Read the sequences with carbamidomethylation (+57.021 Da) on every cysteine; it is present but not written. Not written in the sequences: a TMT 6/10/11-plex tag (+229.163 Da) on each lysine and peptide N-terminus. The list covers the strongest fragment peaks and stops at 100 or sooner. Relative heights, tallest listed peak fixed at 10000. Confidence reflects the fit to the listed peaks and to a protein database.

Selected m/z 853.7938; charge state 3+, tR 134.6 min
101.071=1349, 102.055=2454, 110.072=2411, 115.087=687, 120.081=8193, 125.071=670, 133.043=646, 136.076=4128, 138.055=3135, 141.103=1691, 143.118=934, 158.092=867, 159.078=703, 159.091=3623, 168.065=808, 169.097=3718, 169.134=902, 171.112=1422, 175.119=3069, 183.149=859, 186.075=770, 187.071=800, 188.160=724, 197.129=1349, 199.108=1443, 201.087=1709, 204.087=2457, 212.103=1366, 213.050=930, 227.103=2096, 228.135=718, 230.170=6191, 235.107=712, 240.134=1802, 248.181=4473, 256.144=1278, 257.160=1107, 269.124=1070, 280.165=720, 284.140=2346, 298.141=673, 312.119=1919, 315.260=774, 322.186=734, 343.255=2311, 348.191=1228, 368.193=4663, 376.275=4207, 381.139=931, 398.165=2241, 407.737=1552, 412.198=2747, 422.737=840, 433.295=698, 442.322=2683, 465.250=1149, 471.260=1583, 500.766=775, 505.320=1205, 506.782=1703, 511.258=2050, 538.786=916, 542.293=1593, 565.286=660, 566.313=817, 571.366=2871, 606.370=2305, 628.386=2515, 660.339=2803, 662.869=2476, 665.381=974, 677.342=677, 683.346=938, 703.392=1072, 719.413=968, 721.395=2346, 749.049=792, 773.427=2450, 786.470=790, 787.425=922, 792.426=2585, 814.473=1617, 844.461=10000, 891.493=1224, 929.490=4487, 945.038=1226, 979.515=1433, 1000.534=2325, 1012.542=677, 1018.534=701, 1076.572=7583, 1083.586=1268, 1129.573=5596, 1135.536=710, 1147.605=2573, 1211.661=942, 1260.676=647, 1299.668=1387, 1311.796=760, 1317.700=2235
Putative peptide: IVEGWDAEIGLAPWQVMLFR
Estimated confidence: firm, 99%
Mods: only the fixed ones
Calculated monoisotopic mass: 2558.3558 Da
Mass error: +1.5 ppm
Share of listed intensity explained: 38%
Backbone bonds with an ion: 17 of 19
Stretches of unproven order: W14-Q15, M17-L18
Peak assignments: 101.07 [imm Q]; 102.06 [imm E]; 120.08 [imm F]; 158.09 [y1-NH3]; 159.09 [imm W]; 175.12 [y1]; 230.17 [cleaved tag]; 315.26 [a1]; 322.19 [y2]; 343.26 [b1]; 412.20 [PWQ internal]; 442.32 [b2]; 538.79 [y8^2]; 566.31 [y4]; 571.37 [b3]; 628.39 [b4]; 665.38 [y5]; 786.47 [a5]; 814.47 [b5]; 929.49 [b6]; 979.52 [y7]; 1000.53 [b7]; 1076.57 [y8]; 1129.57 [b8]; 1147.61 [y9]; 1260.68 [y10]; 1299.67 [b10]; 1317.70 [y11]
Apparently also in the isolation window: VESDIAPAAQLLIYAILPNGEIVADTEK, 4+, precursor 853.74. Ions: 376.28 [y1]; 505.32 [y2]; 606.37 [y3]; 660.34 [b4]; 721.40 [y4]; 773.43 [b5]; 792.43 [y5]; 844.46 [b6]; 891.49 [y6]; 1083.59 [b9]

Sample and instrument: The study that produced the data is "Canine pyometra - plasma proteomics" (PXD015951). Material from Canis lupus familiaris was analysed. Proteins were subjected to digestion with trypsin. Recorded on Q Exactive Plus.